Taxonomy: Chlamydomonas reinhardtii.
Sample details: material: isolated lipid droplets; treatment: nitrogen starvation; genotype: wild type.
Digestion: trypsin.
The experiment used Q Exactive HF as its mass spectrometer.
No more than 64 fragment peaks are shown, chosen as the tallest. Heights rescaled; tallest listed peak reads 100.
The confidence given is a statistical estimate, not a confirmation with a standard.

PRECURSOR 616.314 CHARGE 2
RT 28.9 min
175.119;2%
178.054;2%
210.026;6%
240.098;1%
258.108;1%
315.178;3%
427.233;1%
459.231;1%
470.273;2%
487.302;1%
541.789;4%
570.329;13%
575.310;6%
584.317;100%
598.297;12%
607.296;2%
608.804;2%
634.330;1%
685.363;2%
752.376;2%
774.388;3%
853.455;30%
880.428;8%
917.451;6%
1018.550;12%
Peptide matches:
* ASRPADM(ox)AQLR: 85%
PTMs: oxidation on M7 | Chemical formula: C49H86N18O17S | Explained intensity: 76% | Bond coverage: 4 of 10 | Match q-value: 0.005 | Protein's organism: Chlamydomonas reinhardtii | Measured neutral mass: 1230.613 Da | Termini: one end was not made by the enzyme | Residues whose order the peaks leave open: A1-R3, P4-D6, A8-L10
Identified fragments:
  175.12 y1
  487.30 y4
  634.33 y5
  917.45 y8
  459.23 y8^2
  315.18 b3
  598.30 b6
  470.27 y4-NH3
  685.36 y6-CH4SO
  853.46 y8-CH4SO
  427.23 y8-CH4SO^2
  752.38 b8-CH4SO
  880.43 b9-CH4SO
  584.32 precursor-CH4SO^2